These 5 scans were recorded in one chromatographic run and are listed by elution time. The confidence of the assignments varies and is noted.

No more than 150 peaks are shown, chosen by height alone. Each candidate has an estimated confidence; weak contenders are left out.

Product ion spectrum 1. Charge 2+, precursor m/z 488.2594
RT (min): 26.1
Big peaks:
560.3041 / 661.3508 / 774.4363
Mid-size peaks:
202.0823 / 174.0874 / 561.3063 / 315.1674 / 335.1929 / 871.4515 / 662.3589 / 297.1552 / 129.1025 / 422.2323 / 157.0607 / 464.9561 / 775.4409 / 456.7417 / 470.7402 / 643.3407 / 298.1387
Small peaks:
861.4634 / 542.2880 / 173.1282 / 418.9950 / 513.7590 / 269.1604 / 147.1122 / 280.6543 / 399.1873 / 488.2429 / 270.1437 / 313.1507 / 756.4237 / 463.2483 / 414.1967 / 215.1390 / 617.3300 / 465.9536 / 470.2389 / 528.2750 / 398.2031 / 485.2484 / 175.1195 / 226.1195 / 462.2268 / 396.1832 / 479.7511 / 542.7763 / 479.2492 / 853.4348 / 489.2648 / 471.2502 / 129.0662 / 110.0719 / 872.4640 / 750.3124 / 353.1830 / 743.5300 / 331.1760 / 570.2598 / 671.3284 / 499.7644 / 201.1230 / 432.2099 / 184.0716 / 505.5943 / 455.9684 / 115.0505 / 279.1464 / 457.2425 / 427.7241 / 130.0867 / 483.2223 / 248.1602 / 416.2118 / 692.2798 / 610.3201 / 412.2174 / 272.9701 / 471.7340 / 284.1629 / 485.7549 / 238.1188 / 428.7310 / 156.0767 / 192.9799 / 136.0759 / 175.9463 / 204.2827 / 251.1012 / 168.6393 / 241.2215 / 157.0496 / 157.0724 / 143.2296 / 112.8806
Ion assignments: 147.1122 -> y1 +K | 248.1602 -> y2 +T | 335.1929 -> y3 +S | 463.2483 -> y4 +Q | 560.3041 -> y5 +P | 280.6543 -> y5++ | 661.3508 -> y6 +T | 331.1760 -> y6++ | 774.4363 -> y7 +L | 861.4634 -> y8 +S | 202.0823 -> b2 +NS | 315.1674 -> b3 +L | 416.2118 -> b4 +T | 129.1025 -> y1-H2O | 130.0867 -> y1-NH3 | 542.2880 -> y5-H2O | 643.3407 -> y6-H2O | 756.4237 -> y7-H2O | 422.2323 -> y8-H2O++ | 184.0716 -> b2-H2O | 297.1552 -> b3-H2O | 298.1387 -> b3-NH3 | 398.2031 -> b4-H2O | 399.1873 -> b4-NH3 | 174.0874 -> a2 | 479.2492 -> precursor-H2O++ | 479.7511 -> precursor-NH3++ | 173.1282 -> internal SL-CO | 201.1230 -> internal SL | 215.1390 -> internal LT | 226.1195 -> internal PQ | 313.1507 -> internal PQS | 414.1967 -> internal TPQS | 561.3063 -> y5 isotope | 662.3589 -> y6 isotope | 775.4409 -> y7 isotope
Top candidate: NSLTPQSTK
Chance of being right: 0.99
Share of listed intensity explained: 72%

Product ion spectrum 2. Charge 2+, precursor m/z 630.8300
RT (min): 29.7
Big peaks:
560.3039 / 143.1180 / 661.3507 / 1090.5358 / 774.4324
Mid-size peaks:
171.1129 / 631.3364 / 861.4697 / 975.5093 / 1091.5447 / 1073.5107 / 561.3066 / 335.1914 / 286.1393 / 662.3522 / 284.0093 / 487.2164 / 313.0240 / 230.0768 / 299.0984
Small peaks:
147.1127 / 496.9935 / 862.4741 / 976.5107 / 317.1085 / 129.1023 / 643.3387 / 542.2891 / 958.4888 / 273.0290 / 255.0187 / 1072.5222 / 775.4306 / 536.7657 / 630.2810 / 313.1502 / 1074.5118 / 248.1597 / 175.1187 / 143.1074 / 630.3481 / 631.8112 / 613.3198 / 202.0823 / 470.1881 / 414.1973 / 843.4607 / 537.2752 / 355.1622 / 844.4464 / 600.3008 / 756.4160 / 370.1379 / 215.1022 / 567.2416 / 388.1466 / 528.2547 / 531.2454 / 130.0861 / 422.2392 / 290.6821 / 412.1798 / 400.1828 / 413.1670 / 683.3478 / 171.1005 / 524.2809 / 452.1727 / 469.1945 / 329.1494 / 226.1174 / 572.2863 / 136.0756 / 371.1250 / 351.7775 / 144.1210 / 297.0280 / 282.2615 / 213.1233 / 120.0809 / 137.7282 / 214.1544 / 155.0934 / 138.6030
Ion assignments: 147.1127 -> y1 +K | 248.1597 -> y2 +T | 335.1914 -> y3 +S | 560.3039 -> y5 +PQ | 661.3507 -> y6 +T | 774.4324 -> y7 +L | 861.4697 -> y8 +S | 975.5093 -> y9 +N | 1090.5358 -> y10 +N[+0.9840] | 171.1129 -> b2 +AV | 286.1393 -> b3 +N[+0.9840] | 400.1828 -> b4 +N | 487.2164 -> b5 +S | 600.3008 -> b6 +L | 129.1023 -> y1-H2O | 130.0861 -> y1-NH3 | 542.2891 -> y5-H2O | 643.3387 -> y6-H2O | 756.4160 -> y7-H2O | 843.4607 -> y8-H2O | 844.4464 -> y8-NH3 | 958.4888 -> y9-NH3 | 1072.5222 -> y10-H2O | 1073.5107 -> y10-NH3 | 536.7657 -> y10-H2O++ | 470.1881 -> b5-NH3 | 143.1180 -> a2 | 202.0823 -> internal NS | 215.1022 -> internal VN[+0.9840] | 226.1174 -> internal PQ | 230.0768 -> internal N[+0.9840]N | 299.0984 -> internal N[+0.9840]NS-H2O | 313.1502 -> internal PQS | 317.1085 -> internal N[+0.9840]NS | 414.1973 -> internal TPQS | 144.1210 -> a2 isotope | 561.3066 -> y5 isotope | 662.3522 -> y6 isotope | 775.4306 -> y7 isotope | 862.4741 -> y8 isotope | 976.5107 -> y9 isotope | 1074.5118 -> y10-NH3 isotope | 1091.5447 -> y10 isotope
Top candidate: AVN[+0.9840]NSLTPQSTK
Chance of being right: 0.90
Share of listed intensity explained: 81%

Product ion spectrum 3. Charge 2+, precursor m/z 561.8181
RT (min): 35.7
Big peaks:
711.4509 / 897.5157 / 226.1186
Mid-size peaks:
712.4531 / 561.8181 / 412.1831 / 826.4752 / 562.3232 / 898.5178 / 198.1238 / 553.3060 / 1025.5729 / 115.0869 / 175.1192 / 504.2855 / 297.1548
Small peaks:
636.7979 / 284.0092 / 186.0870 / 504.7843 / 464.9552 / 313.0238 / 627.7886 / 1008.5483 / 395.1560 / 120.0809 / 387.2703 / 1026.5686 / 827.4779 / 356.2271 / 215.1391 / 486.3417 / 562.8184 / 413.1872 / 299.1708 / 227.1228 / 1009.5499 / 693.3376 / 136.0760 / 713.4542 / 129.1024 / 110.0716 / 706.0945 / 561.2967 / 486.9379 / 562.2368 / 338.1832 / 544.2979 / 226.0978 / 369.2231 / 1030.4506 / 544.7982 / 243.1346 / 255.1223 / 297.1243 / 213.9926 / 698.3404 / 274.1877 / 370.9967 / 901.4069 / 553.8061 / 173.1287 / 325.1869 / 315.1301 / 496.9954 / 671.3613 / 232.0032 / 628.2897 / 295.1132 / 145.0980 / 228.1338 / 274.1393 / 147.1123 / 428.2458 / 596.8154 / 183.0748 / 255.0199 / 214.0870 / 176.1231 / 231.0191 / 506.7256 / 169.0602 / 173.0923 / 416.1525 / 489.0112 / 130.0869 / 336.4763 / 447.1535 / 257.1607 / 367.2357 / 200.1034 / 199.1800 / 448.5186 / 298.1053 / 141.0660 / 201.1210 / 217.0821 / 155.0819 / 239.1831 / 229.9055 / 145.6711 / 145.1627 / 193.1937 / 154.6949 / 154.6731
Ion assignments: 175.1192 -> y1 +R | 274.1877 -> y2 +V | 387.2703 -> y3 +L | 486.3417 -> y4 +V | 711.4509 -> y6 +PQ | 356.2271 -> y6++ | 826.4752 -> y7 +D | 897.5157 -> y8 +A | 1025.5729 -> y9 +Q | 226.1186 -> b2 +PQ | 297.1548 -> b3 +A | 412.1831 -> b4 +D | 257.1607 -> y2-NH3 | 1008.5483 -> y9-NH3 | 504.2855 -> y9-H2O++ | 395.1560 -> b4-NH3 | 198.1238 -> a2 | 553.3060 -> precursor-NH3++ | 561.8181 -> precursor++ | 200.1034 -> internal QA | 228.1338 -> internal QV | 315.1301 -> internal QAD | 325.1869 -> internal PQV | 176.1231 -> y1 isotope | 227.1228 -> b2 isotope | 413.1872 -> b4 isotope | 504.7843 -> y9-H2O++ isotope | 553.8061 -> precursor-NH3++ isotope | 562.3232 -> precursor++ isotope | 712.4531 -> y6 isotope | 713.4542 -> y6 2nd isotope | 827.4779 -> y7 isotope | 898.5178 -> y8 isotope | 1009.5499 -> y9-NH3 isotope | 1026.5686 -> y9 isotope
Top candidate: PQADPQVLVR
Chance of being right: 0.99
Share of listed intensity explained: 75%

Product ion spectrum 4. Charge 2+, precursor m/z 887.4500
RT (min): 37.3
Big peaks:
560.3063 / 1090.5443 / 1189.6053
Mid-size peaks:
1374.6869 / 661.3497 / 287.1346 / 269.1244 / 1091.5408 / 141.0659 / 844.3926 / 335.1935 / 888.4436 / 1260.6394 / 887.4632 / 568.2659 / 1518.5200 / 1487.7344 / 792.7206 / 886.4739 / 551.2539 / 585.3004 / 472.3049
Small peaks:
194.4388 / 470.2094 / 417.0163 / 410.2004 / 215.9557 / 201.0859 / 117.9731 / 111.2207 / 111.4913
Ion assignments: 335.1935 -> y3 +STK | 560.3063 -> y5 +PQ | 661.3497 -> y6 +T | 1090.5443 -> y10 | 1189.6053 -> y11 +V | 1260.6394 -> y12 +A | 1374.6869 -> y13 +N | 287.1346 -> b3 +GTQ | 585.3004 -> b6 +LNA | 141.0659 -> b2-H2O | 269.1244 -> b3-H2O | 568.2659 -> b6-NH3 | 1091.5408 -> y10 isotope
Top candidate: GTQLNAVNN[+0.9840]SLTPQSTK
Chance of being right: 0.50
Alternatives: GTQLNAVN[+0.9840]NSLTPQSTK, probability 0.50
Positional isomers that this scan does not fully resolve.

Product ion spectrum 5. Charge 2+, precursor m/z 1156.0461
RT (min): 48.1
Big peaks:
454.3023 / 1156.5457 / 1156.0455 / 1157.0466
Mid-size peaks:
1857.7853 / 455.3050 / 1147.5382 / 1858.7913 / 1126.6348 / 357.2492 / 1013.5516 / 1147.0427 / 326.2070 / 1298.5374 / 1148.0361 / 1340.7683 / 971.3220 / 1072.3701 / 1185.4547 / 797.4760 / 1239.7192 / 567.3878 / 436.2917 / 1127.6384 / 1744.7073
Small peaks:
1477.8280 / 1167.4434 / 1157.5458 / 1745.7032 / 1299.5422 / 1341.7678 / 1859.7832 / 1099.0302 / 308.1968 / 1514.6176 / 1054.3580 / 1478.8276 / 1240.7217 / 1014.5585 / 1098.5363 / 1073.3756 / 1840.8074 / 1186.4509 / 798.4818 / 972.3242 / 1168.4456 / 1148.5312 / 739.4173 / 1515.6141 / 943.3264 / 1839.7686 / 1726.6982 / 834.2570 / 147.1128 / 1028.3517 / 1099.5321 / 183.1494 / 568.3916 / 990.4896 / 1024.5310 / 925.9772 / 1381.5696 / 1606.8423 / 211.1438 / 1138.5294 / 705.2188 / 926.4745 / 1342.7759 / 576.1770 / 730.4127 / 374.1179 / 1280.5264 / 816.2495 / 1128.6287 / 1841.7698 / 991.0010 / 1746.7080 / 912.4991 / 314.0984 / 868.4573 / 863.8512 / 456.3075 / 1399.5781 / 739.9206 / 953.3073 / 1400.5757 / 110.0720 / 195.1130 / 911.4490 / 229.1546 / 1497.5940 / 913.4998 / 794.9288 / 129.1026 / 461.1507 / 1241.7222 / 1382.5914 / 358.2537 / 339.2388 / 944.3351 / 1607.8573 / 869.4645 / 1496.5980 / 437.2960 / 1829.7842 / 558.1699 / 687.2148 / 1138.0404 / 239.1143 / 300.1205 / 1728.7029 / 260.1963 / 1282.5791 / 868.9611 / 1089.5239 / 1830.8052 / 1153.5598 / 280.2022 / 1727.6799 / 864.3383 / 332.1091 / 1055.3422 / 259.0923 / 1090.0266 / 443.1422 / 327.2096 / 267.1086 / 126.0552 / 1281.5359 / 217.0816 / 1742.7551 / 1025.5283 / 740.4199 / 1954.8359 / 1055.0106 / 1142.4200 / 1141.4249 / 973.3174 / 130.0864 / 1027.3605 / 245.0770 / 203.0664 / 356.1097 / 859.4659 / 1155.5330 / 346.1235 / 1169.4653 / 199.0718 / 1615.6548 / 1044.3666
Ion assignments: 147.1128 -> y1 +K | 260.1963 -> y2 +L | 357.2492 -> y3 +P | 454.3023 -> y4 +P | 567.3878 -> y5 +L | 797.4760 -> y7 +TE | 912.4991 -> y8 +D | 1013.5516 -> y9 +T | 1126.6348 -> y10 +I | 1239.7192 -> y11 +I | 1340.7683 -> y12 +T | 1477.8280 -> y13 +H | 739.4173 -> y13++ | 868.4573 -> y15++ +EE | 925.9772 -> y16++ +D | 990.4896 -> y17++ +E | 1055.0106 -> y18++ +E | 1098.5363 -> y19++ +S | 203.0664 -> b2 +DS | 332.1091 -> b3 +E | 461.1507 -> b4 +E | 576.1770 -> b5 +D | 705.2188 -> b6 +E | 834.2570 -> b7 +E | 971.3220 -> b8 +H | 1072.3701 -> b9 +T | 1185.4547 -> b10 +I | 1298.5374 -> b11 +I | 1399.5781 -> b12 +T | 1514.6176 -> b13 +D | 1615.6548 -> b14 +T | 1744.7073 -> b15 +E | 1857.7853 -> b16 +L | 1954.8359 -> b17 +P | 129.1026 -> y1-H2O | 130.0864 -> y1-NH3 | 339.2388 -> y3-H2O | 436.2917 -> y4-H2O | 730.4127 -> y13-H2O++ | 794.9288 -> y14-H2O++ | 1089.5239 -> y19-H2O++ | 314.0984 -> b3-H2O | 443.1422 -> b4-H2O | 558.1699 -> b5-H2O | 687.2148 -> b6-H2O | 816.2495 -> b7-H2O | 953.3073 -> b8-H2O | 1054.3580 -> b9-H2O | 1167.4434 -> b10-H2O | 1280.5264 -> b11-H2O | 1381.5696 -> b12-H2O | 1496.5980 -> b13-H2O | 1726.6982 -> b15-H2O | 863.8512 -> b15-H2O++ | 1839.7686 -> b16-H2O | 943.3264 -> a8 | 1829.7842 -> a16 | 1147.0427 -> precursor-H2O++ | 1156.0455 -> precursor++ | 183.1494 -> internal LP-CO | 195.1130 -> internal PP | 199.0718 -> internal SE-H2O | 211.1438 -> internal LP | 217.0816 -> internal SE | 239.1143 -> internal HT | 245.0770 -> internal ED | 259.0923 -> internal EE | 267.1086 -> internal EH | 308.1968 -> internal LPP | 346.1235 -> internal SEE | 356.1097 -> internal EED-H2O | 374.1179 -> internal EED | 110.0720 -> imm. H | 358.2537 -> y3 isotope | 437.2960 -> y4-H2O isotope | 455.3050 -> y4 isotope | 456.3075 -> y4 2nd isotope | 568.3916 -> y5 isotope | 739.9206 -> y13++ isotope | 740.4199 -> y13++ 2nd isotope | 798.4818 -> y7 isotope | 868.9611 -> y15++ isotope | 869.4645 -> y15++ 2nd isotope | 913.4998 -> y8 isotope | 926.4745 -> y16++ isotope | 944.3351 -> a8 isotope | 972.3242 -> b8 isotope | 1014.5585 -> y9 isotope | 1073.3756 -> b9 isotope | 1090.0266 -> y19-H2O++ isotope | 1099.0302 -> y19++ isotope | 1099.5321 -> y19++ 2nd isotope | 1127.6384 -> y10 isotope | 1147.5382 -> precursor-H2O++ isotope | 1148.0361 -> precursor-H2O++ 2nd isotope | 1148.5312 -> precursor-H2O++ 3rd isotope | 1156.5457 -> precursor++ isotope | 1157.0466 -> precursor++ 2nd isotope | 1157.5458 -> precursor++ 3rd isotope | 1168.4456 -> b10-H2O isotope | 1186.4509 -> b10 isotope | 1240.7217 -> y11 isotope | 1241.7222 -> y11 2nd isotope | 1281.5359 -> b11-H2O isotope | 1299.5422 -> b11 isotope | 1341.7678 -> y12 isotope | 1342.7759 -> y12 2nd isotope | 1400.5757 -> b12 isotope | 1478.8276 -> y13 isotope | 1497.5940 -> b13-H2O isotope | 1515.6141 -> b13 isotope | 1745.7032 -> b15 isotope | 1746.7080 -> b15 2nd isotope | 1858.7913 -> b16 isotope | 1859.7832 -> b16 2nd isotope
Top candidate: DSEEDEEHTIITDTELPPLK
Chance of being right: 0.99
Share of listed intensity explained: 93%

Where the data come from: The sample was taken from Homo sapiens. The peptide ions were fragmented by HCD.